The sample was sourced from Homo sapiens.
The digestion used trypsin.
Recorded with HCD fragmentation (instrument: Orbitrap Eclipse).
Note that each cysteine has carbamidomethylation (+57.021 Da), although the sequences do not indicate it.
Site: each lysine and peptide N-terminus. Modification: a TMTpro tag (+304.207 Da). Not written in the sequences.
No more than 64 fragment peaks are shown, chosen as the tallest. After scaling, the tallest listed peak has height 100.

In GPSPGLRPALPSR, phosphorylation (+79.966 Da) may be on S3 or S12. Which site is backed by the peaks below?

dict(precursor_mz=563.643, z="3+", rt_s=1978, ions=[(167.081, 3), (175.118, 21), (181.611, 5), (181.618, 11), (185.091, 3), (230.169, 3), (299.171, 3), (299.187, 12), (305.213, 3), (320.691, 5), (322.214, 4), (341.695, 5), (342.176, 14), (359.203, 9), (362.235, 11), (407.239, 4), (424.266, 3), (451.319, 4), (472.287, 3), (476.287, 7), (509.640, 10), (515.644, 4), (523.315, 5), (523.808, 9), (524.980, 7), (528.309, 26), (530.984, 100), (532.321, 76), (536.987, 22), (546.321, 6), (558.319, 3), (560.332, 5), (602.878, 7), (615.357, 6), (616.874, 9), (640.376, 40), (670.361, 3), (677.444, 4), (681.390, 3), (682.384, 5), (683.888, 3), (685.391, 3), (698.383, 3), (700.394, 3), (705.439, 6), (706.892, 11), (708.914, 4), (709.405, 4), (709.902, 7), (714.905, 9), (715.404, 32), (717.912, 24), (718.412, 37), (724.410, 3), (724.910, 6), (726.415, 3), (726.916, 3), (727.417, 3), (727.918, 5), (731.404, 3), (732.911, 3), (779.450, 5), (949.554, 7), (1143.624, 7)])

Site: S3. Peptide: GPS(ph)PGLRPALPSR. The signal assigned to y3 at 359.203, y10²⁺ at 532.321 and y6 at 640.376 is compatible with S3 and not with S12.

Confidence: 99%
Identified fragments:
precursor-H3PO4³⁺: 530.984
y10²⁺: 532.321
y6: 640.376
b3-H3PO4: 528.309
y1: 175.118
y3-NH3: 342.176
b1: 362.235
b10-H3PO4²⁺: 616.874
y10-NH3²⁺: 523.808
y3: 359.203
b7-H3PO4²⁺: 476.287
y9-NH3: 949.554
y12-H3PO4²⁺: 615.357
b5-H3PO4: 682.384
y10-H2O²⁺: 523.315
y6²⁺: 320.691
y7-NH3: 779.450
b9-H3PO4²⁺: 560.332
b12-H3PO4²⁺: 708.914
internal-PGLR: 424.266
cleaved tag: 305.213
internal-PS: 185.091
internal-PS-H2O: 167.081
y4: 472.287